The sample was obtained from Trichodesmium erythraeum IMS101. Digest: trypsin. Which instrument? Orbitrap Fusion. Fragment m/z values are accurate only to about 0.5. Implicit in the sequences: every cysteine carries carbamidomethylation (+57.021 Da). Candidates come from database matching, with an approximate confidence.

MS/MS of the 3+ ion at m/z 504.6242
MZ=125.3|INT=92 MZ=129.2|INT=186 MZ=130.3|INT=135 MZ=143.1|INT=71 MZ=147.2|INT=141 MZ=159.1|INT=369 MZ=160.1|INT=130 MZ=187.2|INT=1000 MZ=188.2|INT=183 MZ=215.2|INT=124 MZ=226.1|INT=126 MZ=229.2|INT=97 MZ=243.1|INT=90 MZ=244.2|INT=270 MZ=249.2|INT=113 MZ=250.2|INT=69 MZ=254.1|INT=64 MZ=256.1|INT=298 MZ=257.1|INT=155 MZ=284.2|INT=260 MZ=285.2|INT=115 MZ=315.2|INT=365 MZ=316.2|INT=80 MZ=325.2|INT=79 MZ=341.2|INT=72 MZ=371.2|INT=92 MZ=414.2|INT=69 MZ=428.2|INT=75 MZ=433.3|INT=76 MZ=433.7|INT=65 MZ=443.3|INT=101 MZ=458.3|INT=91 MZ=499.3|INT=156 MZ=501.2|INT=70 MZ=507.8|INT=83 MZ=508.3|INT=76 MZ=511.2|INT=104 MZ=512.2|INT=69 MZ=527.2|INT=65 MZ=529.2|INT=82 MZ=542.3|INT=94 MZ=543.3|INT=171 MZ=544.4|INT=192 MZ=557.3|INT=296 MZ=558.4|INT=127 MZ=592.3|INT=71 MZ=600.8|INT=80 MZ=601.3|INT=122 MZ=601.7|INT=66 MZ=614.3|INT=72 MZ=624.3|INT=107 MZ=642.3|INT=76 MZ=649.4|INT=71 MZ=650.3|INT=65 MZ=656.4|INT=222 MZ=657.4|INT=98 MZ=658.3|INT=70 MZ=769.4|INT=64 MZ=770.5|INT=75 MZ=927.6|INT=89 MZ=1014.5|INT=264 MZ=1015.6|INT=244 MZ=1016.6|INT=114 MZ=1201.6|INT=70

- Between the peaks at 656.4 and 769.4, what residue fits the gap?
  The spacing of 113.0 matches leucine or isoleucine (L/I), whose residue mass is 113.1.

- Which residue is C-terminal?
  K = lysine.

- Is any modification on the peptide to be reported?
  No, there is none to report.

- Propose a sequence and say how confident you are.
  - TLPWSGTLVNKPAK | very strong, 99%

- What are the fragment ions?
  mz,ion
147.2,y1
315.2,y3
443.3,y4
557.3,y5
656.4,y6
769.4,y7
927.6,y9
1014.5,y10
507.8,y10²⁺
601.3,y11²⁺
649.4,y12²⁺
433.3,y12³⁺
215.2,b2
642.3,b6
624.3,b6-H2O
187.2,a2
284.2,a3
614.3,a6
159.1,W immonium
558.4,y5 iso1
657.4,y6 iso1

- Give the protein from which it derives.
  Heavy-metal chelation domain-containing protein (Tery_4584, Q10W14), residues 52 to 65.

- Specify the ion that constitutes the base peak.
  m/z 187.2 represents a2, namely the first 2 residues (TL), charge 1+, minus CO.